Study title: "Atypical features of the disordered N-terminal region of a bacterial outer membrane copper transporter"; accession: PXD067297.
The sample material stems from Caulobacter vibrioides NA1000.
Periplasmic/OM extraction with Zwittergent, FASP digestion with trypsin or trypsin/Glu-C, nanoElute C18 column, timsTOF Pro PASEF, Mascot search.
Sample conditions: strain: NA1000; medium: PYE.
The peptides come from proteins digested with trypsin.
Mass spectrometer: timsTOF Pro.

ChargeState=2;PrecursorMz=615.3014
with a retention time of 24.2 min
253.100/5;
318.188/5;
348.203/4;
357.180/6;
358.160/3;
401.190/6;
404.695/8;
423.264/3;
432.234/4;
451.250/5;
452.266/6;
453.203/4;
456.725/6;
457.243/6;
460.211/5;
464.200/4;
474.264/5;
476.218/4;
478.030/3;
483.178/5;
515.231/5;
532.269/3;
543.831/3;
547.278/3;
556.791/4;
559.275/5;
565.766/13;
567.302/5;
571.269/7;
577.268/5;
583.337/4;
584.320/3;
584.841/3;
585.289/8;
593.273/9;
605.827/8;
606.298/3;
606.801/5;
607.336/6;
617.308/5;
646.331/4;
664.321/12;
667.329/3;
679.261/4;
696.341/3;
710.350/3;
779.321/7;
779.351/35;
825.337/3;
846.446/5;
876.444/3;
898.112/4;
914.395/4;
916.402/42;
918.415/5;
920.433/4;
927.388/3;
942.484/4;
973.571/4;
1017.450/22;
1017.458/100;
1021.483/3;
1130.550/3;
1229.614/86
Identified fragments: 664.321 = y5 | 779.351 = y6 +D | 916.402 = y7 +H | 1017.458 = y8 +T | 1130.550 = y9 +I | 565.766 = y9++ | 606.298 = parent-H2O++ | 606.801 = parent-NH3++ | 1229.614 = parent
Possible peptides: {"VITHDWMATR": 0.90}
Modified residues: none
Chemical formula: C54H84N16O15S
Calculated mass: 1228.6023 Da
Precursor mass error: -11.4 ppm
Share of listed intensity explained: 52%
Taxon: Caulobacter vibrioides
Residues the ladder does not order: W6-R10